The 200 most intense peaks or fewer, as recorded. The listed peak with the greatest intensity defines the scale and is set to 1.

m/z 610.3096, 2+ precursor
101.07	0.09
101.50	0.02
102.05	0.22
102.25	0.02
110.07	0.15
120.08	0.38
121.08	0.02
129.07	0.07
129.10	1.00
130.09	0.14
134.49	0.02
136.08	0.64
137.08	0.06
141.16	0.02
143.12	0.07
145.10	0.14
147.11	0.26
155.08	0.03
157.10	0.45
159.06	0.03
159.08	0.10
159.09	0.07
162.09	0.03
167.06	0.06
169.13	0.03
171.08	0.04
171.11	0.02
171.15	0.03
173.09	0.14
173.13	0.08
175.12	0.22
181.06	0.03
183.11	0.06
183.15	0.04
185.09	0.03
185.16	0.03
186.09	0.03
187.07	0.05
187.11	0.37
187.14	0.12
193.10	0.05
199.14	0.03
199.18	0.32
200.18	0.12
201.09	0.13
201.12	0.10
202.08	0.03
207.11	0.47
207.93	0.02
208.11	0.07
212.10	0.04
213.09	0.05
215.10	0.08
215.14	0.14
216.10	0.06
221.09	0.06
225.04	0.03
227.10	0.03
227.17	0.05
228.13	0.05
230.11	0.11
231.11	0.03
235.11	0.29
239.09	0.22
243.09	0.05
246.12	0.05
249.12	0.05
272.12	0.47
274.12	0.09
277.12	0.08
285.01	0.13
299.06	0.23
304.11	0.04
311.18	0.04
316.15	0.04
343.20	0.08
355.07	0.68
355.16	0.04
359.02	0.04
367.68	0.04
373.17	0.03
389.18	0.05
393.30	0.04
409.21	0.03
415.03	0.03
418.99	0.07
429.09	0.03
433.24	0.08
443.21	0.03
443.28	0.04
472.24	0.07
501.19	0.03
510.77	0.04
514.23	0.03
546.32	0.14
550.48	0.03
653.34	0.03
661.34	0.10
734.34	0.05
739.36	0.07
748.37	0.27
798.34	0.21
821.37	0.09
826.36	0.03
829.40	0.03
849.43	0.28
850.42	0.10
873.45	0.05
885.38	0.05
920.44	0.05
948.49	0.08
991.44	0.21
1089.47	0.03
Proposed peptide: GVDVTSDLSQAK (confidence 99%)
Chemical formula: C50H86N14O21
Matched intensity: 29%
Cleavages seen: 8 of 11
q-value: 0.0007
Peptide ends: one end was not made by the enzyme
Peak identities:
m/z 101.07: imm. Q
m/z 129.10: a2
m/z 130.09: y1-NH3
m/z 147.11: y1
m/z 157.10: b2
m/z 201.12: y2-NH3
m/z 272.12: b3
m/z 304.11: int TSD
m/z 316.15: int DVT
m/z 433.24: y4
m/z 472.24: b5
m/z 546.32: y5
m/z 661.34: y6
m/z 748.37: y7
m/z 849.43: y8
m/z 948.49: y9

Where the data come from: The proteins were cleaved with trypsin. Tandem mass spectra were obtained on Q Exactive. Multiply charged fragments may be listed at their singly charged m/z, since the data were charge-deconvoluted.